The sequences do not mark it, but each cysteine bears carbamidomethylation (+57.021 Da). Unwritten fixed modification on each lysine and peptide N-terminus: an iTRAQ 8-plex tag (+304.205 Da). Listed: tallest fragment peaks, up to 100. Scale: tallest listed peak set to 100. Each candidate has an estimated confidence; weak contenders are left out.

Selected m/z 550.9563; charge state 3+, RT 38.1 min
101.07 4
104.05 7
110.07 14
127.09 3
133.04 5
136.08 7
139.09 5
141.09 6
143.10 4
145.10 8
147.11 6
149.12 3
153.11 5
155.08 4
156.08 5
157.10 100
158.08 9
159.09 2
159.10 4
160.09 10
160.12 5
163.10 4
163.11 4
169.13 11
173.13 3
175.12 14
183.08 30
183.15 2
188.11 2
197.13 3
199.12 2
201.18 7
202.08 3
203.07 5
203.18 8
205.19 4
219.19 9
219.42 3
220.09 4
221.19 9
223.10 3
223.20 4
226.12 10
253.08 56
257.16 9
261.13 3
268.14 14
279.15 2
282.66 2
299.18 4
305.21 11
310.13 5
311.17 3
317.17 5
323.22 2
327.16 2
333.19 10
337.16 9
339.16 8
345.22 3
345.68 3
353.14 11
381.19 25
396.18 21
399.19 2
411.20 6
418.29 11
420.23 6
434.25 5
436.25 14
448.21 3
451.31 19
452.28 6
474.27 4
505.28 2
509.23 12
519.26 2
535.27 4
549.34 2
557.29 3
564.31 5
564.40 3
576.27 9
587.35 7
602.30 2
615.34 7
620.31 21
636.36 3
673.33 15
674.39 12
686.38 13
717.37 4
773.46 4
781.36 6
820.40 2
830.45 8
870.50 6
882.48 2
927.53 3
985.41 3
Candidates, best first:
1) MQCGPVSLEAVR (0.90)
Modifications: only the fixed ones
Molecular formula: C62[13C]7H119N20[15N]O21S2
Mass error: -4.0 ppm
Bond coverage: 10 of 11
Protein's organism: Penaeus vannamei
Measured neutral mass: 1649.847 Da
Annotated peaks:
immonium Q 101.07
immonium M 104.05
immonium C(cam) 133.04
y1 175.12
y2-NH3 257.16
y3 345.22
b1 436.25
y4 474.27
y10-H2O++ 535.27
b2 564.31
y5 587.35
y6 674.39
y7 773.46
b4 781.36
y8 870.50
y9 927.53

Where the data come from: Species sampled: Penaeus vannamei. Conditions of this sample: material: hepatopancreas; treatment: white spot syndrome virus infection; time: 12 h post infection. The protein sample was treated with trypsin for digestion. The mass spectrometer used for acquisition was Q Exactive HF.